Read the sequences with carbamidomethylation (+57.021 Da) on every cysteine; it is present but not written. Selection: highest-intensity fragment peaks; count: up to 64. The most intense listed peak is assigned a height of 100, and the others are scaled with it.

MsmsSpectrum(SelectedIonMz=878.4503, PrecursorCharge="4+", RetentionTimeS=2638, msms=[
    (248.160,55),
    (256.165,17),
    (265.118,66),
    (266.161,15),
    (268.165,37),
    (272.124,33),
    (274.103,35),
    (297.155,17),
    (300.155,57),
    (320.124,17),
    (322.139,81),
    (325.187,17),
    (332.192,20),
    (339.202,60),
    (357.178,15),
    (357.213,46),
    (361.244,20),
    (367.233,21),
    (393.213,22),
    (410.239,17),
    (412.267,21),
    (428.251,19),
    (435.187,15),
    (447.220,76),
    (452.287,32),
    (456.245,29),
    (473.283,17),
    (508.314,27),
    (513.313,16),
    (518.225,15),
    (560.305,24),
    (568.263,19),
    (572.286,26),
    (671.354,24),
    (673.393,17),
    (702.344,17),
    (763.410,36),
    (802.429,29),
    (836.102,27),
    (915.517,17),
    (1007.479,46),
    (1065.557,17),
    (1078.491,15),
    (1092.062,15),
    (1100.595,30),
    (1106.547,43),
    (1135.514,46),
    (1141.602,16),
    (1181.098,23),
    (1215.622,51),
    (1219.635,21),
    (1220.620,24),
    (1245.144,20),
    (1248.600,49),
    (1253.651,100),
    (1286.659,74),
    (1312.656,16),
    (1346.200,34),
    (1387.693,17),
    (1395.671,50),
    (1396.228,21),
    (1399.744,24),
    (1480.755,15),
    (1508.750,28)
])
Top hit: TYGVDLAVGQPQVAYRETITQLVEDSYTHKK selected as M+1
P(correct): 0.40
Close rivals: TYGVDLAVGQ(+0.98)PQVAYRETITQLVEDSYTHKK (prob. 0.25); TYGVDLAVGQPQVAYRETITQ(+0.98)LVEDSYTHKK (prob. 0.15); another sequence or form (prob. 0.20)
Observed mass: 3509.772 Da (M+1 peak)
Fragment matches (top candidate): 265.12 [b2], 272.12 [internal GVD], 300.16 [internal DLA], 322.14 [b3], 325.19 [internal PQV], 412.27 [y3], 435.19 [internal YGVD], 513.31 [y4], 518.23 [b5-18], 702.34 [b7-18], 763.41 [y6], 836.10 [y21^3+], 1007.48 [y8], 1106.55 [y9], 1219.64 [y10], 1245.14 [y21-17^2+], 1253.65 [y21^2+], 1346.20 [y23^2+]

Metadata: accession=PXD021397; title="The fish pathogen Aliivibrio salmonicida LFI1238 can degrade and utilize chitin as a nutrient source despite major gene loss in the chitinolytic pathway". Biological source: Aliivibrio salmonicida LFI1238. Experimental condition: strain: LFI1238; medium: minimal medium with 1% beta-chitin as sole carbon source; time: mid-exponential phase. The protease here was trypsin. Peptides were fragmented with HCD and the spectra were recorded on Q Exactive.